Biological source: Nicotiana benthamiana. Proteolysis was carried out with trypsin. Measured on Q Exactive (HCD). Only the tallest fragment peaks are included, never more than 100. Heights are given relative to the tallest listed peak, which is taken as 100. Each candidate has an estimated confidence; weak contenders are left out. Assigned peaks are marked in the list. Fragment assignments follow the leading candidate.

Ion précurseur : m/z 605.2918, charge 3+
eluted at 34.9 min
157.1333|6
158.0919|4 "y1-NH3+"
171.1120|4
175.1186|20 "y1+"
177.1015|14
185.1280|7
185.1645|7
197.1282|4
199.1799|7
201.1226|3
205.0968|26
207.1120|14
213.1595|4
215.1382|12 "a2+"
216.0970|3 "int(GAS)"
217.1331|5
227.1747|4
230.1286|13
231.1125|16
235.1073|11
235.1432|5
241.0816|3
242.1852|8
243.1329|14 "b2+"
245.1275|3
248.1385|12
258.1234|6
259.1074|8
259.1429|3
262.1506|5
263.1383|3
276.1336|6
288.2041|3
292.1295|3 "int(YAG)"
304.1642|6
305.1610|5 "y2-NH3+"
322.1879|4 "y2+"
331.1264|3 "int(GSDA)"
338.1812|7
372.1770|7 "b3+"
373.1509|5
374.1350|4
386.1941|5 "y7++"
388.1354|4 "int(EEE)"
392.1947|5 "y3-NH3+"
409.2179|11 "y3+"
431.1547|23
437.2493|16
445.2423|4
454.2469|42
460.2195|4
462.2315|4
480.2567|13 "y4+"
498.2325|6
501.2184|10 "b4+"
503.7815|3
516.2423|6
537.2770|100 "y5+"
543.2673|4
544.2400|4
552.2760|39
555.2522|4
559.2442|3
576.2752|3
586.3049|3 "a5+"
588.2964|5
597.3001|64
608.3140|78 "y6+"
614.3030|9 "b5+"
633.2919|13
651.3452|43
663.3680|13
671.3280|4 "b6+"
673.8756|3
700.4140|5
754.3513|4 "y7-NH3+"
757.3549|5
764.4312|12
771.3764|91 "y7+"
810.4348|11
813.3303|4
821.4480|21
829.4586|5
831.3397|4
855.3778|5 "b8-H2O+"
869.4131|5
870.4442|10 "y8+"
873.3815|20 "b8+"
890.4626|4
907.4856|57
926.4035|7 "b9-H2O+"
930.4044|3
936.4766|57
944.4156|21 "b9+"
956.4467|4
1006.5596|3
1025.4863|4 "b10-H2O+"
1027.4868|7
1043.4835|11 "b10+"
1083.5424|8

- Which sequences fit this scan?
  IEEELGSDAVYAGASFR, 99%

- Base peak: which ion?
  The m/z 537.2770 peak is y5+, meaning the last 5 residues (GASFR), charge 1+.